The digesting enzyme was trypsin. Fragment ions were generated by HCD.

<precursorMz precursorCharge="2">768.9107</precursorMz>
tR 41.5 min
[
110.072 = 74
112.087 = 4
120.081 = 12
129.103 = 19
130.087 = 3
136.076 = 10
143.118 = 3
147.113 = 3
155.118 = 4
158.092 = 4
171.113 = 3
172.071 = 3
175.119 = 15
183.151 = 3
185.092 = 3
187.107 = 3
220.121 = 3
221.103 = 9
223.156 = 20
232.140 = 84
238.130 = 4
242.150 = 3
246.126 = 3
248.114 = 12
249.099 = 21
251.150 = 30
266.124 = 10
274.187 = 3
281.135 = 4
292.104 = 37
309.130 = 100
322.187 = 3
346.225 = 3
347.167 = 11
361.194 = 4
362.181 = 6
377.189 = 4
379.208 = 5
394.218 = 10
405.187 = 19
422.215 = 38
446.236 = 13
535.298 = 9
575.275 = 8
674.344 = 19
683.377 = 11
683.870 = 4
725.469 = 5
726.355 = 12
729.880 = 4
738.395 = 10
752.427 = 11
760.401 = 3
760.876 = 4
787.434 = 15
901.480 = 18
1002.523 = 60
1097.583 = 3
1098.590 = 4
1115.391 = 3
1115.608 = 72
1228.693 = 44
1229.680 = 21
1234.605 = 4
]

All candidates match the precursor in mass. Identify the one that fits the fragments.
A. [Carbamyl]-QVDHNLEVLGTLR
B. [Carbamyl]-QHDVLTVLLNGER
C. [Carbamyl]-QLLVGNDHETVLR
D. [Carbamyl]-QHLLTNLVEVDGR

Answer: D
Matched b and y ions per candidate: 3 for A, 5 for B, 3 for C and 17 for D.

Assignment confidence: confident, 99%
Peaks accounted for: 175.119 is y1, 232.140 is y2, 347.167 is y3, 446.236 is y4, 575.275 is y5, 674.344 is y6, 787.434 is y7, 394.218 is y7++, 901.480 is y8, 1002.523 is y9, 1115.608 is y10, 1228.693 is y11, 683.377 is y12++, 172.071 is b1, 309.130 is b2, 422.215 is b3, 535.298 is b4, 158.092 is y1-NH3, 1097.583 is y10-H2O, 1098.590 is y10-NH3, 292.104 is b2-NH3, 405.187 is b3-NH3, 281.135 is a2, 760.401 is parent-NH3++, 223.156 is HL-CO internal, 251.150 is HL internal, 110.072 is imm(H), 112.087 is imm(R-NH3)